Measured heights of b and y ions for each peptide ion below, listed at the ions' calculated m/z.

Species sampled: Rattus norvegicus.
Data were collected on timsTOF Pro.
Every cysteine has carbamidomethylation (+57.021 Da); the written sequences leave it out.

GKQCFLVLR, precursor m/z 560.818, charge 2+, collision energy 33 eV
(288.203 | 0.47) y2
(314.182 | 0.41) b3
(387.271 | 0.64) y3
(474.213 | 0.36) b4
(500.355 | 0.57) y4
(621.281 | 0.14) b5
(647.424 | 0.91) y5
(734.365 | 0.58) b6
(807.455 | 1.00) y6
(833.434 | 0.58) b7
(935.513 | 0.97) y7
(946.518 | 0.58) b8

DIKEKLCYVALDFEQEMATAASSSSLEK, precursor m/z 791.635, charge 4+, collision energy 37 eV
(276.155 | 0.44) y2
(389.239 | 0.26) y3
(440.225 | 0.23) y9(2+)
(476.271 | 0.45) y4
(526.267 | 0.53) y11(2+)
(610.821 | 0.38) b10(2+)
(650.336 | 0.62) y6
(667.363 | 0.37) b11(2+)
(720.338 | 0.32) y14(2+)
(724.876 | 0.40) b12(2+)
(727.435 | 0.48) b6
(737.368 | 1.00) y7
(798.411 | 0.53) b13(2+)
(808.405 | 0.91) y8
(862.932 | 0.61) b14(2+)
(879.442 | 0.51) y9
(926.961 | 0.40) b15(2+)
(980.490 | 0.55) y10
(991.482 | 0.58) b16(2+)
(1051.527 | 0.34) y11
(1057.003 | 0.53) b17(2+)
(1057.502 | 0.29) y20(2+)
(1092.521 | 0.44) b18(2+)
(1149.597 | 0.29) b9
(1182.567 | 0.36) y12
(1275.591 | 0.34) y23(2+)
(1333.718 | 0.31) b11
(1439.668 | 0.18) y14

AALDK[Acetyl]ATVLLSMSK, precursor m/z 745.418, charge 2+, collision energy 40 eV
(234.145 | 0.84) y2
(256.166 | 0.65) b3
(365.185 | 0.62) y3
(371.193 | 0.51) b4
(452.217 | 0.60) y4
(541.298 | 0.62) b5
(565.301 | 0.61) y5
(612.335 | 0.54) b6
(678.385 | 0.71) y6
(713.383 | 0.53) b7
(777.454 | 0.89) y7
(812.451 | 0.48) b8
(878.502 | 0.68) y8
(925.535 | 0.63) b9
(949.539 | 1.00) y9
(1038.619 | 0.55) b10
(1119.644 | 0.79) y10
(1234.671 | 0.36) y11
(1347.755 | 0.47) y12

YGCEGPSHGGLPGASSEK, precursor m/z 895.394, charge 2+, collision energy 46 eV
(450.219 | 1.00) y4
(675.331 | 0.86) y7
(888.331 | 0.82) b8
(902.458 | 0.61) y10
(945.352 | 0.42) b9
(1115.458 | 0.82) b11
(1223.601 | 0.63) y13
(1280.623 | 0.21) y14

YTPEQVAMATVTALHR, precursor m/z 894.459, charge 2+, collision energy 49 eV
(312.178 | 0.25) y2
(425.262 | 0.61) y3
(491.214 | 0.51) b4
(496.299 | 0.19) y4
(597.347 | 1.00) y5
(619.272 | 0.45) b5
(696.415 | 0.52) y6
(718.341 | 0.52) b6
(789.378 | 0.09) b7
(797.463 | 0.66) y7
(868.500 | 0.63) y8
(991.455 | 0.25) b9
(999.540 | 0.55) y9
(1070.578 | 0.73) y10
(1092.503 | 0.40) b10
(1169.646 | 0.31) y11
(1297.704 | 0.21) y12
(1426.747 | 0.40) y13